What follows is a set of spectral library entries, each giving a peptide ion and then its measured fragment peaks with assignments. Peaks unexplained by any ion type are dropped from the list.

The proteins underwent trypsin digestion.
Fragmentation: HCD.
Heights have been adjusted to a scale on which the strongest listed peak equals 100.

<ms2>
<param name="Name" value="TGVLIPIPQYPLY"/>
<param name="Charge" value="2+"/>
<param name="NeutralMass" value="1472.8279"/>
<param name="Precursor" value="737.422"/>
<peak_mz>136.075 159.075 182.080 258.143 295.163 343.231 353.215 371.225 374.206 389.178 392.215 436.250 456.313 484.309 555.277 581.366 599.314 694.444 780.385</peak_mz>
<y>41 15 15 100 9 19 7 63 10 72 44 8 11 17 25 9 30 6 29</y>
<label>"imm(Y)" "b2" "y1" "b3" "y2" "a4" "b4-H2O" "b4" "y3-H2O" "internal-PQY" "y3" "internal-PIPQ" "a5" "b5" "y4" "b6" "internal-PIPQY" "b7" "y6"</label>
</ms2>
Match probability: 0.99

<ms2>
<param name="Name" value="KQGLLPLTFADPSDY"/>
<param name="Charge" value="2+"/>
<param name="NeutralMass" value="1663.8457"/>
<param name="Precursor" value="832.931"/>
<peak_mz>120.081 136.075 157.097 167.081 182.081 183.148 185.091 203.065 211.144 213.086 221.128 240.134 249.122 257.160 282.108 294.181 297.107 299.171 300.118 312.191 334.139 384.139 412.254 415.146 427.266 435.185 481.191 512.355 523.326 530.297 540.350 596.214 645.321 750.488 851.535 998.603 1069.636 1125.514 1184.665</peak_mz>
<y>53 32 16 8 25 20 40 10 16 9 9 8 11 14 27 11 18 14 64 12 7 12 10 14 11 14 100 19 9 8 67 17 40 17 13 9 12 7 52</y>
<label>"imm(F)" "imm(Y)" "internal-PS-CO" "internal-PS-H2O" "y1" "internal-LP-CO" "internal-PS" "internal-SD" "internal-LP" "internal-DP" "internal-TF-CO" "b2-NH3" "internal-TF" "b2" "internal-DPS-H2O" "internal-PLT-H2O" "y2" "internal-QGL" "internal-DPS" "internal-PLT" "internal-FAD" "y3" "internal-QGLL" "internal-DPSD" "b4" "internal-TFAD" "y4" "a5" "b5-NH3" "internal-PLTFA" "b5" "y5" "internal-PLTFAD" "b7" "b8" "b9" "b10" "y10" "b11"</label>
</ms2>
Match probability: 0.99